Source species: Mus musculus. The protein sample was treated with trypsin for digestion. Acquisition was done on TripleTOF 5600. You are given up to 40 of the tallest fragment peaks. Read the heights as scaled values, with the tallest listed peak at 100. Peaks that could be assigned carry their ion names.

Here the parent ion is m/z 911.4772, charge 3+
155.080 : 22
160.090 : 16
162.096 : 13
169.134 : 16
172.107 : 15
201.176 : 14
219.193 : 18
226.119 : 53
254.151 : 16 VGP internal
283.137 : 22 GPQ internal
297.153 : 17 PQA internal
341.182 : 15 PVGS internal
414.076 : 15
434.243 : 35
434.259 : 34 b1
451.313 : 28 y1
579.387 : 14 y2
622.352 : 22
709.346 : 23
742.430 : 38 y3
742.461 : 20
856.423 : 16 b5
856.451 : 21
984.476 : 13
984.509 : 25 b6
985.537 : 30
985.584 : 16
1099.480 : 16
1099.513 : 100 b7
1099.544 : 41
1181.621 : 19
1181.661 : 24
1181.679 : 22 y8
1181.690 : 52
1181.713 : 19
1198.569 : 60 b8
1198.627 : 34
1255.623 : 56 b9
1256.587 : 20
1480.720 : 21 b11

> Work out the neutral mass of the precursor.
That works out to 2731.410 Da: (m/z − 1.00728) × 3.

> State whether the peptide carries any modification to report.
Yes, the peptide bears an iTRAQ 8-plex tag on the N-terminus and an iTRAQ 8-plex tag on K20.

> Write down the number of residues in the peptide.
Length: 20 residues.

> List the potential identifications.
1) [iTRAQ8plex]-ESTSFQDVGPQAPVGSVYQK[iTRAQ8plex] 99%